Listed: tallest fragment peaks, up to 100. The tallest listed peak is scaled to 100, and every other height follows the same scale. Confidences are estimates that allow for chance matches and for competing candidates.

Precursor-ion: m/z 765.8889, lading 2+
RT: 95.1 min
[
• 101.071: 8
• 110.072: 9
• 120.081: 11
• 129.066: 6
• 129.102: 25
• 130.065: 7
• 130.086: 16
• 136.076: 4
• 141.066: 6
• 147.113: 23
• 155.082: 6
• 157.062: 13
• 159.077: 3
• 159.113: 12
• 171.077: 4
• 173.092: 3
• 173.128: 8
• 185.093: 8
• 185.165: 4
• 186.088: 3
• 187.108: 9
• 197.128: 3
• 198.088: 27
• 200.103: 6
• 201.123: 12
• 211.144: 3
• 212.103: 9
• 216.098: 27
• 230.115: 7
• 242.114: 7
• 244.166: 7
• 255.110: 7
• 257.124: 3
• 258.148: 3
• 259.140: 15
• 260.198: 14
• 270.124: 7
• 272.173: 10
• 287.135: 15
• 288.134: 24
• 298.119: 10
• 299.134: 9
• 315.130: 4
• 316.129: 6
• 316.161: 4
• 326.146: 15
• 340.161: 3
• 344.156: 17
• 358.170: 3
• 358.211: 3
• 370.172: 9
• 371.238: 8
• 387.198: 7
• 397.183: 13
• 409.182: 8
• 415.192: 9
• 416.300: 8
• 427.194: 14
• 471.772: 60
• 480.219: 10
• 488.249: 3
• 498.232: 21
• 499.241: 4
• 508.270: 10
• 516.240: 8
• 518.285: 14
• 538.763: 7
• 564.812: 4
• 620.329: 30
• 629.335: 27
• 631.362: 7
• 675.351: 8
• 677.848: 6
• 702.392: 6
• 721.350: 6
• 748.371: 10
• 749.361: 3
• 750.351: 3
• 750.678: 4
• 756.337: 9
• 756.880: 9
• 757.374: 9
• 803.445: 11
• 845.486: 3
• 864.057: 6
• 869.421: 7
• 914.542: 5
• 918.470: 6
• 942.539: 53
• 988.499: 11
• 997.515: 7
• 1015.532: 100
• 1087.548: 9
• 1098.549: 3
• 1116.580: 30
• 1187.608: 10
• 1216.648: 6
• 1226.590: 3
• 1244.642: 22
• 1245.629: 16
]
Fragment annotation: y1+ +K 147.11; y2+ +I 260.20; y4+ +EE 518.29; y5+ +I 631.36; y6+ +A 702.39; y7+ +T 803.45; y8+ +D 918.47; y9+ +P 1015.53; y9++ 508.27; y10+ +T 1116.58; y11+ +A 1187.61; y12+ +G 1244.64; b2+ +AS 159.08; b3+ +G 216.10; b4+ +A 287.14; b5+ +G 344.16; b6+ +A 415.19; b7+ +T 516.24; y1-H2O+ 129.10; y1-NH3+ 130.09; y9-H2O+ 997.52; y10-H2O+ 1098.55; y14-H2O++ 677.85; y15-H2O++ 721.35; b2-H2O+ 141.07; b3-H2O+ 198.09; b5-H2O+ 326.15; b6-H2O+ 397.18; b7-H2O+ 498.23; a4+ 259.14; a5+ 316.16; a6+ 387.20; a7+ 488.25; parent-H2O++ 756.88; parent-NH3++ 757.37; GA-CO internal 101.07; GA internal 129.07; AT-H2O internal 155.08; AT internal 173.09; GAG internal 186.09; AGA internal 200.10; GAT-H2O internal 212.10; GAT internal 230.12; GAGA internal 257.12
ID: ASGAGATPDTAIEEIK (secure, 99%)
PTMs: none
Calculated mass: 1529.7573 Da
Intensity explained: 51%
Measured neutral mass: 1529.763 Da
Residues whose order the peaks leave open: A1-S2

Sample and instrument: The sample was prepared from Homo sapiens. Recorded for this sample: method: Q Exactive, LC-MS/MS. The method of fragmentation was HCD.